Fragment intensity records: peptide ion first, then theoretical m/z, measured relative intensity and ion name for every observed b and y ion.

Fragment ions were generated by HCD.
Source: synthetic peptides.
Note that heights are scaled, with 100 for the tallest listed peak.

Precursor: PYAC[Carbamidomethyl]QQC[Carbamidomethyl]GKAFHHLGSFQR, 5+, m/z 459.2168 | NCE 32
- peak_mz = 175.119 intensity = 41.0 label = y1
- peak_mz = 225.627 intensity = 5.8 label = y3^2
- peak_mz = 261.123 intensity = 100.0 label = b2
- peak_mz = 303.178 intensity = 87.5 label = y2
- peak_mz = 332.160 intensity = 91.8 label = b3
- peak_mz = 354.195 intensity = 2.8 label = y6^2
- peak_mz = 422.725 intensity = 63.1 label = y7^2
- peak_mz = 443.239 intensity = 4.6 label = y11^3
- peak_mz = 450.246 intensity = 29.9 label = y3
- peak_mz = 462.246 intensity = 17.6 label = y12^3
- peak_mz = 491.254 intensity = 19.4 label = y8^2
- peak_mz = 492.191 intensity = 30.6 label = b4
- peak_mz = 515.589 intensity = 41.7 label = y13^3
- peak_mz = 529.231 intensity = 4.4 label = b13^3
- peak_mz = 537.278 intensity = 22.7 label = y4
- peak_mz = 558.276 intensity = 6.0 label = y14^3
- peak_mz = 564.789 intensity = 10.4 label = y9^2
- peak_mz = 585.933 intensity = 3.2 label = b15^3
- peak_mz = 594.299 intensity = 99.3 label = y5
- peak_mz = 600.307 intensity = 28.9 label = y10^2
- peak_mz = 620.250 intensity = 10.1 label = b5
- peak_mz = 654.305 intensity = 4.9 label = y16^3
- peak_mz = 656.284 intensity = 4.1 label = b11^2
- peak_mz = 664.355 intensity = 5.5 label = y11^2
- peak_mz = 692.865 intensity = 13.8 label = y12^2
- peak_mz = 707.383 intensity = 57.3 label = y6
- peak_mz = 724.814 intensity = 7.4 label = b12^2
- peak_mz = 748.308 intensity = 3.6 label = b6
- peak_mz = 772.881 intensity = 4.2 label = y13^2
- peak_mz = 844.442 intensity = 18.5 label = y7

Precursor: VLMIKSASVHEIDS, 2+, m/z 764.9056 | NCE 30
- peak_mz = 106.050 intensity = 1.5 label = y1
- peak_mz = 213.160 intensity = 72.9 label = b2
- peak_mz = 221.077 intensity = 7.9 label = y2
- peak_mz = 334.161 intensity = 2.8 label = y3
- peak_mz = 344.200 intensity = 53.6 label = b3
- peak_mz = 457.284 intensity = 10.3 label = b4
- peak_mz = 533.807 intensity = 43.4 label = b10^2
- peak_mz = 536.767 intensity = 7.9 label = y10^2
- peak_mz = 585.379 intensity = 1.8 label = b5
- peak_mz = 593.309 intensity = 5.7 label = y11^2
- peak_mz = 598.329 intensity = 100.0 label = b11^2
- peak_mz = 600.262 intensity = 26.4 label = y5
- peak_mz = 654.871 intensity = 22.2 label = b12^2
- peak_mz = 658.829 intensity = 15.8 label = y12^2
- peak_mz = 672.411 intensity = 4.3 label = b6
- peak_mz = 699.331 intensity = 3.6 label = y6
- peak_mz = 712.384 intensity = 38.0 label = b13^2
- peak_mz = 715.371 intensity = 9.2 label = y13^2
- peak_mz = 743.448 intensity = 2.6 label = b7
- peak_mz = 786.363 intensity = 6.5 label = y7
- peak_mz = 830.480 intensity = 3.6 label = b8
- peak_mz = 857.400 intensity = 7.2 label = y8
- peak_mz = 929.549 intensity = 13.5 label = b9
- peak_mz = 944.432 intensity = 27.8 label = y9
- peak_mz = 1066.608 intensity = 6.4 label = b10
- peak_mz = 1072.527 intensity = 30.9 label = y10
- peak_mz = 1185.611 intensity = 14.0 label = y11
- peak_mz = 1195.650 intensity = 4.9 label = b11
- peak_mz = 1316.651 intensity = 12.0 label = y12

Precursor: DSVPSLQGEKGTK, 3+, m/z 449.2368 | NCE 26
- peak_mz = 147.113 intensity = 1.0 label = y1
- peak_mz = 203.066 intensity = 6.6 label = b2
- peak_mz = 248.160 intensity = 0.3 label = y2
- peak_mz = 302.135 intensity = 1.1 label = b3
- peak_mz = 305.182 intensity = 1.3 label = y3
- peak_mz = 374.203 intensity = 0.1 label = y7^2
- peak_mz = 430.745 intensity = 1.7 label = y8^2
- peak_mz = 433.277 intensity = 1.3 label = y4
- peak_mz = 474.261 intensity = 4.4 label = y9^2
- peak_mz = 522.788 intensity = 100.0 label = y10^2
- peak_mz = 562.320 intensity = 0.1 label = y5
- peak_mz = 572.322 intensity = 10.7 label = y11^2
- peak_mz = 615.838 intensity = 0.4 label = y12^2
- peak_mz = 619.341 intensity = 3.3 label = y6
- peak_mz = 747.400 intensity = 2.4 label = y7
- peak_mz = 860.484 intensity = 2.8 label = y8
- peak_mz = 947.516 intensity = 3.2 label = y9

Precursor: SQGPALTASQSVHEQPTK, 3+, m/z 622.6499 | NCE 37
- peak_mz = 147.113 intensity = 19.2 label = y1
- peak_mz = 216.098 intensity = 100.0 label = b2
- peak_mz = 248.160 intensity = 13.7 label = y2
- peak_mz = 273.119 intensity = 27.4 label = b3
- peak_mz = 345.213 intensity = 65.1 label = y3
- peak_mz = 370.190 intensity = 10.0 label = y6^2
- peak_mz = 463.241 intensity = 2.5 label = y8^2
- peak_mz = 473.272 intensity = 12.9 label = y4
- peak_mz = 527.270 intensity = 2.9 label = y9^2
- peak_mz = 570.786 intensity = 25.1 label = y10^2
- peak_mz = 602.314 intensity = 26.2 label = y5
- peak_mz = 606.304 intensity = 22.0 label = y11^2
- peak_mz = 656.828 intensity = 34.4 label = y12^2
- peak_mz = 713.370 intensity = 21.6 label = y13^2
- peak_mz = 739.373 intensity = 67.0 label = y6
- peak_mz = 748.889 intensity = 3.9 label = y14^2
- peak_mz = 825.926 intensity = 8.1 label = y16^2
- peak_mz = 838.442 intensity = 22.2 label = y7
- peak_mz = 925.474 intensity = 43.1 label = y8
- peak_mz = 1053.532 intensity = 13.9 label = y9
- peak_mz = 1140.564 intensity = 50.8 label = y10
- peak_mz = 1211.601 intensity = 42.8 label = y11
- peak_mz = 1312.649 intensity = 46.0 label = y12
- peak_mz = 1425.733 intensity = 7.4 label = y13
- peak_mz = 1496.770 intensity = 5.6 label = y14

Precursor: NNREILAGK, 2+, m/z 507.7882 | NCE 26
- peak_mz = 147.113 intensity = 50.9 label = y1
- peak_mz = 204.134 intensity = 86.2 label = y2
- peak_mz = 275.171 intensity = 59.0 label = y3
- peak_mz = 370.706 intensity = 5.2 label = b6^2
- peak_mz = 385.194 intensity = 6.5 label = b3
- peak_mz = 388.255 intensity = 21.9 label = y4
- peak_mz = 501.340 intensity = 6.4 label = y5
- peak_mz = 514.237 intensity = 7.5 label = b4
- peak_mz = 627.321 intensity = 31.0 label = b5
- peak_mz = 740.405 intensity = 73.9 label = b6
- peak_mz = 811.442 intensity = 100.0 label = b7
- peak_mz = 868.464 intensity = 63.5 label = b8

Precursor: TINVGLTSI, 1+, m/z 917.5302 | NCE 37
- peak_mz = 132.102 intensity = 3.3 label = y1
- peak_mz = 215.139 intensity = 96.9 label = b2
- peak_mz = 219.134 intensity = 14.7 label = y2
- peak_mz = 320.182 intensity = 6.6 label = y3
- peak_mz = 329.182 intensity = 100.0 label = b3
- peak_mz = 428.250 intensity = 9.1 label = b4
- peak_mz = 485.272 intensity = 11.4 label = b5
- peak_mz = 589.356 intensity = 0.8 label = y6
- peak_mz = 598.356 intensity = 2.6 label = b6

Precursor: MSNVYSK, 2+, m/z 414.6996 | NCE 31
- peak_mz = 147.113 intensity = 17.7 label = y1
- peak_mz = 219.080 intensity = 15.1 label = b2
- peak_mz = 234.145 intensity = 51.3 label = y2
- peak_mz = 333.123 intensity = 6.2 label = b3
- peak_mz = 349.179 intensity = 0.5 label = y6^2
- peak_mz = 397.208 intensity = 71.9 label = y3
- peak_mz = 432.191 intensity = 1.3 label = b4
- peak_mz = 496.277 intensity = 19.8 label = y4
- peak_mz = 610.320 intensity = 29.1 label = y5
- peak_mz = 697.352 intensity = 100.0 label = y6

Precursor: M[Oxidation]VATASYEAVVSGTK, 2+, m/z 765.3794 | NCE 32
- peak_mz = 147.113 intensity = 27.4 label = y1
- peak_mz = 247.111 intensity = 100.0 label = b2
- peak_mz = 248.160 intensity = 3.8 label = y2
- peak_mz = 305.182 intensity = 12.0 label = y3
- peak_mz = 318.148 intensity = 80.7 label = b3
- peak_mz = 392.214 intensity = 44.2 label = y4
- peak_mz = 419.196 intensity = 13.0 label = b4
- peak_mz = 490.233 intensity = 2.8 label = b5
- peak_mz = 491.282 intensity = 38.0 label = y5
- peak_mz = 577.265 intensity = 1.5 label = b6
- peak_mz = 590.351 intensity = 17.3 label = y6
- peak_mz = 661.388 intensity = 20.3 label = y7
- peak_mz = 790.430 intensity = 19.3 label = y8
- peak_mz = 940.408 intensity = 4.2 label = b9
- peak_mz = 953.494 intensity = 18.6 label = y9
- peak_mz = 1040.526 intensity = 40.9 label = y10
- peak_mz = 1111.563 intensity = 32.6 label = y11
- peak_mz = 1212.611 intensity = 42.2 label = y12
- peak_mz = 1283.648 intensity = 47.2 label = y13
- peak_mz = 1382.716 intensity = 2.2 label = y14

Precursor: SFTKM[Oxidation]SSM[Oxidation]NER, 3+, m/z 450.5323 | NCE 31
- peak_mz = 175.119 intensity = 40.9 label = y1
- peak_mz = 235.108 intensity = 43.6 label = b2
- peak_mz = 304.162 intensity = 13.4 label = y2
- peak_mz = 418.204 intensity = 66.5 label = y3
- peak_mz = 507.721 intensity = 35.5 label = y8^2
- peak_mz = 558.245 intensity = 100.0 label = y9^2
- peak_mz = 565.240 intensity = 45.0 label = y4
- peak_mz = 652.272 intensity = 26.4 label = y5
- peak_mz = 739.304 intensity = 53.2 label = y6
- peak_mz = 886.339 intensity = 62.5 label = y7